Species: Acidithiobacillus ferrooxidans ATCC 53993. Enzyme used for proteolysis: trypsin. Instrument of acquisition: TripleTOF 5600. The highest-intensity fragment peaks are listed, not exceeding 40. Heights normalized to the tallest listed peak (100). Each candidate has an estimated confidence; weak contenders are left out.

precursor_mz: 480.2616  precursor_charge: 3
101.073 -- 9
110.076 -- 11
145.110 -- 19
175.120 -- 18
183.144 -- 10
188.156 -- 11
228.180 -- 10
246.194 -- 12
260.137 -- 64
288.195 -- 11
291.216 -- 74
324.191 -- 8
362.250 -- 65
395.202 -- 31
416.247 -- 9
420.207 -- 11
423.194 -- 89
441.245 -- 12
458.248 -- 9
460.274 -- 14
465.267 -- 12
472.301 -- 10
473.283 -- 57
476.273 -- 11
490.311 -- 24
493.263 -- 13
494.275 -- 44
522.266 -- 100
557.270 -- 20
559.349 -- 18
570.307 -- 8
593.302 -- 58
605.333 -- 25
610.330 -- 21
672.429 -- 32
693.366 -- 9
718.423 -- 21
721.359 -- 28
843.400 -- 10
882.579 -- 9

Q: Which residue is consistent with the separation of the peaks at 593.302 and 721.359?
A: The separation is 128.057, consistent with glutamine (Q) at residue mass 128.059.

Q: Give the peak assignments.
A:
y1 +K(itraq4)	291.216
y2 +A	362.250
y3 +Q	490.311
y4 +D	605.333
y5 +L	718.423
b1 +(itraq4)-D	260.137
b2 +Y	423.194
b3 +V	522.266
b4 +A	593.302
b5 +Q	721.359
y3-H2O	472.301
y3-NH3	473.283
a2	395.202
a3	494.275
a5	693.366
whole tag	145.110

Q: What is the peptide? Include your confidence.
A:
#1 (itraq4)-DYVAQLDQAK(itraq4) | 99%

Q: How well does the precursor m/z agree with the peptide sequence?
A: Taking 480.2642 as the calculated m/z, the error equals -5.4 ppm.

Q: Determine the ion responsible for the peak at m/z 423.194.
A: The signal at m/z 423.194 corresponds to b2, namely the first 2 residues (DY), charge 1+.